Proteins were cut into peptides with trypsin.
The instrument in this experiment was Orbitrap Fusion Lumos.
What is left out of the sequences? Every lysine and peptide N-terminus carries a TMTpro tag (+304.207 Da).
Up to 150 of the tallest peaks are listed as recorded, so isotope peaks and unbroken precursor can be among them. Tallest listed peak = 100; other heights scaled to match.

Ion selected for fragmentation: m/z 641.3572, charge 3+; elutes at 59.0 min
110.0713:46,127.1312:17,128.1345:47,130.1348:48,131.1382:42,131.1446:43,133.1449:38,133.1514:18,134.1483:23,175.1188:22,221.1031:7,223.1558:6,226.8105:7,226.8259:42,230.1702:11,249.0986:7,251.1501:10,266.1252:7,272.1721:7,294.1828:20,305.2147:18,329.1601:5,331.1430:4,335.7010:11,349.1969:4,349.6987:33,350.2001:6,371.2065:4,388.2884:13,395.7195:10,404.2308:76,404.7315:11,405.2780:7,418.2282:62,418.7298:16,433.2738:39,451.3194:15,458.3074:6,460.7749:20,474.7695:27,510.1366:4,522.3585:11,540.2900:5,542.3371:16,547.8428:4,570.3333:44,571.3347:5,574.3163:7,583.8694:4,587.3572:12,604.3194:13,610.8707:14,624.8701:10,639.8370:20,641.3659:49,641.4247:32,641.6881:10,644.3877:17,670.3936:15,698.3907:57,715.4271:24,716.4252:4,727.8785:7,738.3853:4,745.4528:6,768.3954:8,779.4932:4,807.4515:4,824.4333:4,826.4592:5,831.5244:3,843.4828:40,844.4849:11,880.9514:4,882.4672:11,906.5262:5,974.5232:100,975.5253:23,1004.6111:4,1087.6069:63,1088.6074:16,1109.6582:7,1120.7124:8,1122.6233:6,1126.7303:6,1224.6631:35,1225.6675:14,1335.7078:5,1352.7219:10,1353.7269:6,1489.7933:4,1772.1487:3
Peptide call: QHQHLMQAWAIVR (99%)
Mods: only the fixed ones | Molecular formula: C80[13C]7H137N25[15N]2O20S | Theoretical neutral mass: 1921.0429 Da | Precursor error: +3.5 ppm | Share of listed intensity explained: 68% | Bond coverage: 11 of 12 | Precursor neutral mass: 1921.050 Da
Annotation: immonium H 110.0713, reporter ion 127.1312, reporter ion 128.1345, reporter ion 130.1348, reporter ion 131.1382, reporter ion 131.1446, reporter ion 133.1449, reporter ion 133.1514, reporter ion 134.1483, y1 175.1188, HL-CO internal 223.1558, HL internal 251.1501, HQ internal 266.1252, cleaved tag 305.2147, AWA internal 329.1601, MQA internal 331.1430, b3^2 349.6987, b3^2 iso1 350.2001, WAI internal 371.2065, a1 405.2780, b4^2 418.2282, b4^2 iso1 418.7298, b1 433.2738, y4 458.3074, b5^2 474.7695, b6^2 540.2900, a2 542.3371, b2 570.3333, b2 iso1 571.3347, b7^2 604.3194, y5 644.3877, a3 670.3936, b3 698.3907, y6 715.4271, y6 iso1 716.4252, b10^2 768.3954, y7-NH3 826.4592, y7 843.4828, y7 iso1 844.4849, y8 974.5232, y8 iso1 975.5253, y9 1087.6069, y9 iso1 1088.6074, y10 1224.6631, y10 iso1 1225.6675, y11-NH3 1335.7078, y11 1352.7219, y11 iso1 1353.7269, y12 1489.7933